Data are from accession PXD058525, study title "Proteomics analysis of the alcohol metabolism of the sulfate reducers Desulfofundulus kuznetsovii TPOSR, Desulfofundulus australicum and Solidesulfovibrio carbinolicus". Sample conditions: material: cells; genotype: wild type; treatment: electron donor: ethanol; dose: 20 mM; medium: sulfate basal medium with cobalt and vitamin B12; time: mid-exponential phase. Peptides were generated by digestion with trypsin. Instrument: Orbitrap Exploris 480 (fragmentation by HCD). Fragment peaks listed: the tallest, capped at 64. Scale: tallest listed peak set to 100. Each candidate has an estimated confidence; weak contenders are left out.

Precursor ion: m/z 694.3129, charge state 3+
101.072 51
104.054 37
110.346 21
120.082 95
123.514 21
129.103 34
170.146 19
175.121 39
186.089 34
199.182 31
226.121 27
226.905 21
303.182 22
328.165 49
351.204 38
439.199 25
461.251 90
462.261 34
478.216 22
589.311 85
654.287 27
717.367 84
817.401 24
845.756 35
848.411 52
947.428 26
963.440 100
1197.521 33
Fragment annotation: 101.07 = a(2); 104.05 = Imm-M; 120.08 = Imm-F; 175.12 = y(1); 186.09 = b(3); 303.18 = y(2); 328.17 = b(5); 439.20 = b(6)-NH3; 461.25 = y(4); 589.31 = y(5); 717.37 = y(6); 848.41 = y(7); 963.44 = y(8)
Possible identities:
  AGGAAQAGDGQSFDMQQSAQR, probability 99%
Mods: none; Molecular formula: C82H129N29O33S; Calculated monoisotopic mass: 2079.9028 Da; Mass error: +6.7 ppm; Intensity explained: 65%; Bond coverage: 9 of 20; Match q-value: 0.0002